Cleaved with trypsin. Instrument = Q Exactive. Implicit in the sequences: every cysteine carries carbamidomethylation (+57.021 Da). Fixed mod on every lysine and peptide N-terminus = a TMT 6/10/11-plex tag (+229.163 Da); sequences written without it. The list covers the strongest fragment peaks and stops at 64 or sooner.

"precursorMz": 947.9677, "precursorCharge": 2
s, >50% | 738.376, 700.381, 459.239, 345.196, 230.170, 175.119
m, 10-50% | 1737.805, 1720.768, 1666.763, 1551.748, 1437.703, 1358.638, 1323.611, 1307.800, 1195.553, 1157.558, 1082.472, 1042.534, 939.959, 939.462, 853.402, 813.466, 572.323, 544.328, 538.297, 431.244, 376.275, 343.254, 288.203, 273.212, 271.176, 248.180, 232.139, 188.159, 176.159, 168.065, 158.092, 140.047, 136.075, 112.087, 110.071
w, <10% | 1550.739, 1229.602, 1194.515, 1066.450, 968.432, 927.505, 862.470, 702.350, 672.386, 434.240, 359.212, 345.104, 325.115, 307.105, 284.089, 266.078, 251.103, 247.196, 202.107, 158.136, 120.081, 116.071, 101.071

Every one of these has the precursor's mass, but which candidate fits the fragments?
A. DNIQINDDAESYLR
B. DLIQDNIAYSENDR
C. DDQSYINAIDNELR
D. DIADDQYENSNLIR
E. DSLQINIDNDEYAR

Selected: A, DNIQINDDAESYLR. Matched b and y ions stand at 18 for A, 3 for B, 4 for C, 4 for D and 3 for E.

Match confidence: very high, 99%
Annotated peaks:
101.071,immonium Q
112.087,immonium R-NH3
136.075,immonium Y
158.092,y(1)-NH3
175.119,y(1)
230.170,cleaved tag
251.103,int. SY
271.176,y(2)-NH3
288.203,y(2)
345.104,int. NDD
345.196,b(1)
431.244,a(2)
434.240,y(3)-NH3
459.239,b(2)
538.297,y(4)
544.328,a(3)
572.323,b(3)
672.386,a(4)
700.381,b(4)
738.376,y(6)
813.466,b(5)
853.402,y(7)
927.505,b(6)
939.462,p-NH3^2
968.432,y(8)
1042.534,b(7)
1082.472,y(9)
1157.558,b(8)
1195.553,y(10)
1323.611,y(11)
1550.739,y(13)